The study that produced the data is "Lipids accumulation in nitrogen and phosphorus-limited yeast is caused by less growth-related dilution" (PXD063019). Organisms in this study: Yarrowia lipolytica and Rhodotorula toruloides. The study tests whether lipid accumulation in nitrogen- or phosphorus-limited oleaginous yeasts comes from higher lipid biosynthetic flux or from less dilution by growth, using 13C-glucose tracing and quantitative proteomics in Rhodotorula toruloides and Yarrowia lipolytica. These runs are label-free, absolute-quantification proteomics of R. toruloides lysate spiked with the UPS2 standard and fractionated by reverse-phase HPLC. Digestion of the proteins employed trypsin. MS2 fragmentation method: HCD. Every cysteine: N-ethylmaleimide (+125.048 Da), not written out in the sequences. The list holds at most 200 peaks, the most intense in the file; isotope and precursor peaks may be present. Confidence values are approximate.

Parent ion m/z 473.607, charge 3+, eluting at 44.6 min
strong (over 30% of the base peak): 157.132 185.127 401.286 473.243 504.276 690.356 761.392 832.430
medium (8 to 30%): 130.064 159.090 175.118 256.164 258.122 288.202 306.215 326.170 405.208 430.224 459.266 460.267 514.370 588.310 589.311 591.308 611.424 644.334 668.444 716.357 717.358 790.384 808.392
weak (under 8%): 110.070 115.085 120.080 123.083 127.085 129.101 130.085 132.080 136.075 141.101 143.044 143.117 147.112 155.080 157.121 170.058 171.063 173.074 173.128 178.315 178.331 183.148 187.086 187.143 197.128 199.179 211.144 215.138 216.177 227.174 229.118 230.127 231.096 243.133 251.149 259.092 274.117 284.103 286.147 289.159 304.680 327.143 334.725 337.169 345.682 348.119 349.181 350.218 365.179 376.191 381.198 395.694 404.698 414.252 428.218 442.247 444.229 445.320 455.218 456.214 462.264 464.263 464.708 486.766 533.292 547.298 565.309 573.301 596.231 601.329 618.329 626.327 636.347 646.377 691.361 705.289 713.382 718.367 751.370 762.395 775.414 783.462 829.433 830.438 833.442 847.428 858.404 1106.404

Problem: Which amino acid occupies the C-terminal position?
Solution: R, arginine.

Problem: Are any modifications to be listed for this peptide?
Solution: None to report.

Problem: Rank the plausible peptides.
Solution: IVHGGTADGPILIR (0.99)

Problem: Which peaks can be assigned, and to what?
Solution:
175.118: y1 +R
288.202: y2 +I
401.286: y3 +L
514.370: y4 +I
611.424: y5 +P
306.215: y5++
668.444: y6 +G
334.725: y6++
783.462: y7 +D
350.218: b3 +IVH
464.263: b5 +GG
565.309: b6 +T
636.347: b7 +A
751.370: b8 +D
376.191: b8++
808.392: b9 +G
404.698: b9++
547.298: b6-H2O
618.329: b7-H2O
790.384: b9-H2O
395.694: b9-H2O++
110.070: H immonium
Probably mixed in: LAAWVTER (2+, m/z 473.26): b2 185.127, b3 256.164, y3 405.208, b4 442.247, y4 504.276, y5 690.356, y6 761.392, y7 832.430